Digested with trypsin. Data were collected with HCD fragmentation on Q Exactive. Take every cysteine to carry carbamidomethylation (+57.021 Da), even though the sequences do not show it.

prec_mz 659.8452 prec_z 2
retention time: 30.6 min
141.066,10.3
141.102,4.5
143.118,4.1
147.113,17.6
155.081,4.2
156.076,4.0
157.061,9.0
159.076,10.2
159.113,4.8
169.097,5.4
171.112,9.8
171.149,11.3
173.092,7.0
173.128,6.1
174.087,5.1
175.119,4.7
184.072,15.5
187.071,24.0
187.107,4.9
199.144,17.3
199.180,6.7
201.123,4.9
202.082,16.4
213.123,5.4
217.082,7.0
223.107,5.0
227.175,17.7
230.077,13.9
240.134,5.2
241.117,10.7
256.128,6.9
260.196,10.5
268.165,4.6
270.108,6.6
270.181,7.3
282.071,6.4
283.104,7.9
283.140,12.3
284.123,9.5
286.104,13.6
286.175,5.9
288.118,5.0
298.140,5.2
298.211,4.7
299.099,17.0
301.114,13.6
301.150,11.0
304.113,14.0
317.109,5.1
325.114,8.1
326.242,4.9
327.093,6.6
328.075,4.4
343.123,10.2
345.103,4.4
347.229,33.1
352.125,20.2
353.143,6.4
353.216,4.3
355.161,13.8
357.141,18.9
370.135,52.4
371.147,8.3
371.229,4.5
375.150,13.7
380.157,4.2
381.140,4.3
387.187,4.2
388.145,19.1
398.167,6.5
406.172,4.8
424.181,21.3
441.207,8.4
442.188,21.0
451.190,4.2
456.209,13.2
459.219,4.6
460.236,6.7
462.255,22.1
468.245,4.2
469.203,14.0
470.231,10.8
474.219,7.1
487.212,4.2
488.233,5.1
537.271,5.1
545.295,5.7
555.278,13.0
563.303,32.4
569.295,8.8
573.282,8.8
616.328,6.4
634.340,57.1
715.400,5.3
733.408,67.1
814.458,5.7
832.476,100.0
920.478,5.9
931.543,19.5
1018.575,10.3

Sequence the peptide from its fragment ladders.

At charge 2+, a precursor m/z of 659.8452 gives a neutral mass of 1317.676 Da.

From the C-terminus, the y series, with water plus one proton (19.018) as its origin:
y1 147.113: +128.095 = K
y2 260.196: +113.083 = L/I
y3 347.229: +87.033 = S
y4 462.255: +115.026 = D
y5 563.303: +101.048 = T
y6 634.340: +71.037 = A
y7 733.408: +99.068 = V
y8 832.476: +99.068 = V
y9 931.543: +99.067 = V
y10 1018.575: +87.032 = S
How far from the last y ion to MH+? 300.11 = perhaps H + Y, or N + W (order unknown)

b fragments, read from the N-terminus, starting with one proton (1.007):
b(n) 187.071: +186.064 = perhaps W, or A + D, or E + G (order unknown)
b(n) 301.114: +114.043 = N
b(n) 388.145: +87.031 = S
b(n) 487.212: +99.067 = V

Together the steps give <gap 186.064>NSVVVATDSLK, with each open stretch written as its mass. L is written for L/I.

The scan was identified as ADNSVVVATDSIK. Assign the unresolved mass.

AD weighs 186.064, for the gap of 186.064.
The peptide's calculated mass is 1317.678 Da.

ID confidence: 99%
Peak labels: 143.118 [internal-VA-CO] | 147.113 [y1] | 155.081 [internal-AT-H2O] | 159.076 [a2] | 159.113 [internal-SV-CO] | 169.097 [internal-SV-H2O] | 171.112 [internal-VA] | 171.149 [internal-VV-CO] | 173.092 [internal-AT] | 173.128 [internal-SI-CO] | 174.087 [internal-NS-CO] | 184.072 [internal-NS-H2O] | 187.071 [b2] | 187.107 [internal-SV] | 199.144 [internal-VV] | 201.123 [internal-SI] | 202.082 [internal-NS] | 217.082 [internal-TD] | 230.077 [internal-DN] | 260.196 [y2] | 268.165 [internal-SVV-H2O] | 270.108 [internal-ATD-H2O] | 270.181 [internal-VVA] | 283.104 [b3-H2O] | 283.140 [internal-NSV-H2O] | 286.104 [internal-TDS-H2O] | 286.175 [internal-SVV] | 288.118 [internal-ATD] | 298.211 [internal-VVV] | 299.099 [internal-DNS-H2O] | 301.114 [b3] | 301.150 [internal-NSV] | 304.113 [internal-TDS] | 317.109 [internal-DNS] | 347.229 [y3] | 370.135 [b4-H2O] | 371.229 [internal-VVAT] | 375.150 [internal-ATDS] | 387.187 [internal-VATD] | 388.145 [b4] | 459.219 [a5] | 462.255 [y4] | 469.203 [b5-H2O] | 487.212 [b5] | 545.295 [y5-H2O] | 563.303 [y5] | 616.328 [y6-H2O] | 634.340 [y6] | 715.400 [y7-H2O] | 733.408 [y7] | 814.458 [y8-H2O] | 832.476 [y8] | 931.543 [y9] | 1018.575 [y10]